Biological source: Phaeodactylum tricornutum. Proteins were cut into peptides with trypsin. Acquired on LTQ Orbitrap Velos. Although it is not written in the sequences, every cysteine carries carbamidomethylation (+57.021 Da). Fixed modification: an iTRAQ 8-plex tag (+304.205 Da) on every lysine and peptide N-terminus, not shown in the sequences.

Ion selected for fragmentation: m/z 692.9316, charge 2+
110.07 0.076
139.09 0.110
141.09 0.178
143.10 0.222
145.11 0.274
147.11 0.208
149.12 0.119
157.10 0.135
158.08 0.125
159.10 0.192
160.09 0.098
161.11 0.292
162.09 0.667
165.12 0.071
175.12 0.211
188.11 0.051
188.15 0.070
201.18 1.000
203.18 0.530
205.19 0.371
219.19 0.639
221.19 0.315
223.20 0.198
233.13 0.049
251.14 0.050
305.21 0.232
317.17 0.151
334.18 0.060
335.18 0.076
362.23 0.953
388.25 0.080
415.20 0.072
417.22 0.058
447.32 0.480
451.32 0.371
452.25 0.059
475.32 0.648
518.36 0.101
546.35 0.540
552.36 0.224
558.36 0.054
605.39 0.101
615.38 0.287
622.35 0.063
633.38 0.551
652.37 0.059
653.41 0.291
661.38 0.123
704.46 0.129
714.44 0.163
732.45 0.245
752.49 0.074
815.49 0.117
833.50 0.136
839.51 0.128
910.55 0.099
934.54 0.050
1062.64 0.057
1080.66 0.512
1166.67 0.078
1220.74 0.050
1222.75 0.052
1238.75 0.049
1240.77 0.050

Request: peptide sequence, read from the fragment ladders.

For the precursor at m/z 692.9316 in charge state 2+, the neutral mass is 1383.849 Da.

y ions read from the C-terminal end; the starting point is water plus a proton (19.018):
y1 451.32: +432.30 = K(+304.21)
y2 552.36: +101.04 = T
y3 653.41: +101.05 = T
y5 839.51: +186.10 = a gap consistent with S + V
y6 910.55: +71.04 = A
End of the y ladder to MH+: 474.31 = a gap consistent with A + V, or G + L/I, after taking off the terminal +304.21

With a proton (1.007) as the starting point, the b ladder from the N-terminus reads:
b1 362.23: +361.22 = G with the terminal +304.21
b2 475.32: +113.09 = L/I
b3 546.35: +71.03 = A
b4 633.38: +87.03 = S
b5 732.45: +99.07 = V
b6 833.50: +101.05 = T
b7 934.54: +101.04 = T
Remaining mass between the last b ion and MH+ - H2O: 432.31 = K(+304.21)

Peptide match GLASVTTK; calc. mass 1383.855 Da. The masses do not tell L from I, so that choice is not read from the ladders.

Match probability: 0.99
Ion assignments: intact tag (305.21), b1 (362.23), a2 (447.32), y1 (451.32), b2 (475.32), a3 (518.36), b3 (546.35), y2 (552.36), a4 (605.39), b4-18 (615.38), b4 (633.38), y3 (653.41), a5 (704.46), b5-18 (714.44), b5 (732.45), b6-18 (815.49), b6 (833.50), y5 (839.51), y6 (910.55), b7 (934.54)